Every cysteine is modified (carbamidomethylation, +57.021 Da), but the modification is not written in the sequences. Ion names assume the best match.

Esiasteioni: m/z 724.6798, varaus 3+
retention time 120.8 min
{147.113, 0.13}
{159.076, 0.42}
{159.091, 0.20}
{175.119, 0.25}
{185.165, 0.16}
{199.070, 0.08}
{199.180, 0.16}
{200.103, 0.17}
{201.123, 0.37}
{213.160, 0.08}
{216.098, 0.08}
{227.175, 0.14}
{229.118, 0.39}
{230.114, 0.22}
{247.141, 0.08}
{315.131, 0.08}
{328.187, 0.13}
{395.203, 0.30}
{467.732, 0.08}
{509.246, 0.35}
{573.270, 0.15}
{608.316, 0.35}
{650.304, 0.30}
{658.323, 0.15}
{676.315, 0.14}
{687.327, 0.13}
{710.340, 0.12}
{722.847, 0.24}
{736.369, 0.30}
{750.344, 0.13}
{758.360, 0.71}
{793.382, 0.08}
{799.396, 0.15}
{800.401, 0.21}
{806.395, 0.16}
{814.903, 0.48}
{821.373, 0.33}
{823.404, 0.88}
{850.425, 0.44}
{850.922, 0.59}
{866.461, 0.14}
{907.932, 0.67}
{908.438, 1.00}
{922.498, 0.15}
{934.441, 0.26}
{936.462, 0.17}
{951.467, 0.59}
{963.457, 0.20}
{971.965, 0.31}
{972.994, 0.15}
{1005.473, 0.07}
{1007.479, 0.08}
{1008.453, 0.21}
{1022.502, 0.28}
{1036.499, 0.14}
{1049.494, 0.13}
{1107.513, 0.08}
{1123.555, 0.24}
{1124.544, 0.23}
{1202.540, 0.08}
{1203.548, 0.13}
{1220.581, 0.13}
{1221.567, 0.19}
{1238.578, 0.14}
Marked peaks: 175.119 y1 +R; 395.203 y3 +GY; 509.246 y4 +N; 608.316 y5 +V; 736.369 y6 +Q; 823.404 y7 +S; 951.467 y8 +Q; 1022.502 y9 +A; 1123.555 y10 +T; 687.327 y12++ +ID(na); 722.847 y13++ +A; 758.360 y14++ +A; 814.903 y15++ +L; 850.425 y16++ +A; 907.932 y17++ +D; 971.965 y18++ +Q; 1007.479 y19++ +A; 159.076 b2 +TG; 230.114 b3 +A; 799.396 b9; 1049.494 b11 +ID(na); 1221.567 b13 +TA; 934.441 y8-NH3; 1005.473 y9-NH3; 963.457 y18-NH3++; 710.340 b8-H2O; 1203.548 b13-H2O; 200.103 internal-AQ; 216.098 internal-QS; 315.131 internal-AQD; 850.922 y16++ isotope; 908.438 y17++ isotope
Putative IDs: {"TGAQDALAAIDTAQSQVNGYR and a sodium ion in place of a proton (+21.982 Da), position not fixed by the fragments": "probable"}

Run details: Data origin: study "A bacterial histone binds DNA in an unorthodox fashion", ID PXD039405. The protein sample was treated with trypsin for digestion. Tandem mass spectra were obtained by HCD.